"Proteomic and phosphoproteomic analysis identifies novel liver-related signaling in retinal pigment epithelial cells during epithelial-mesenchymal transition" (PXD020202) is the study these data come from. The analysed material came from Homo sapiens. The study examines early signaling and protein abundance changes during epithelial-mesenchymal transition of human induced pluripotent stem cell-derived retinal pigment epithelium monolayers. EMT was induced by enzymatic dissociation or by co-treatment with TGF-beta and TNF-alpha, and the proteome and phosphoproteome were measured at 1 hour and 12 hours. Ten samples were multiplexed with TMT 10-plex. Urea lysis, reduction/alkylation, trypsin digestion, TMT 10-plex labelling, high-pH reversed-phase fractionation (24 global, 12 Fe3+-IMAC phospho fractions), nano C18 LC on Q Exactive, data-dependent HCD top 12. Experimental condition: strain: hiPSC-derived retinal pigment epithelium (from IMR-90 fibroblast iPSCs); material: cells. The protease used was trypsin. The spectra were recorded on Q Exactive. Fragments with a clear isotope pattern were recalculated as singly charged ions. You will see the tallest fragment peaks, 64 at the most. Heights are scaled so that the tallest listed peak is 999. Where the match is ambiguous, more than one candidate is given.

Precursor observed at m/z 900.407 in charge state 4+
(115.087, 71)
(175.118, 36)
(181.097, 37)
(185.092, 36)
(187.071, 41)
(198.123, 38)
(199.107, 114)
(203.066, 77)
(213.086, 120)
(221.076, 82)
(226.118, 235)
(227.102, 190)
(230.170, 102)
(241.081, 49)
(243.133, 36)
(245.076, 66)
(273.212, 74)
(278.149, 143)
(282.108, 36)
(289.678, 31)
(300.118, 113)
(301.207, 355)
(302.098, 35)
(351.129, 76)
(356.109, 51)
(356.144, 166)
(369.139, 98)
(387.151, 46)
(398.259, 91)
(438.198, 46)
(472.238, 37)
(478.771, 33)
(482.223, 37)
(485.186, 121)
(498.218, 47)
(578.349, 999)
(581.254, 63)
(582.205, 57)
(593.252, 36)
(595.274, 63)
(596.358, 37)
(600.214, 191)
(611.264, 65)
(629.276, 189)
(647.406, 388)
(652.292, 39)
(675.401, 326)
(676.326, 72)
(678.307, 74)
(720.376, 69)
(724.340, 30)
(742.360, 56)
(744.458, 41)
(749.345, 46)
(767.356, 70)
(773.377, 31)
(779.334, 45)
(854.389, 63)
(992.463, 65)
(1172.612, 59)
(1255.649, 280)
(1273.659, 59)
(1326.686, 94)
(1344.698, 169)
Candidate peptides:
* [TMT6plex]-APPT[Phospho]PPPSTDTAPQPDSSLEILPEEEDEGADS (0.90)
Modifications: a TMT 6/10/11-plex tag on the N-terminus and phosphorylation on T4; Chemical formula: C147[13C]4H234N34[15N]O64P; Calculated mass: 3597.5974 Da; Intensity explained: 53%; Cleavages seen: 5 of 31; Protein: TBC1 domain family member 17 (TBC1D17, Q9HA65); Protein's organism: Homo sapiens; Order not fixed by the main ion series: P3-T4, P6-A30, D31-S32
Assignments:
- y2 +DS, 221.08
- b1 +[TMT6plex]-A, 301.21
- b2 +P, 398.26
- b4 +PT[Phospho], 676.33
- b5 +P, 773.38
- y2-H2O, 203.07
- b4-H3PO4, 578.35
- b5-H3PO4, 675.40
- b10-H3PO4, 1172.61
- b11-H3PO4, 1273.66
- b12-H3PO4, 1344.70
- a1, 273.21
- internal-PDS-H2O, 282.11
- internal-PDS, 300.12
- internal-DEG, 302.10
- internal-PEE, 356.14
- internal-PDSS, 387.15
- internal-PQPD, 438.20
- internal-PEEE, 485.19
- internal-PPSTD, 498.22
- internal-PPPSTD, 595.27
- internal-PEEED, 600.21
- internal-PDSSLE, 629.28
- cleaved tag, 230.17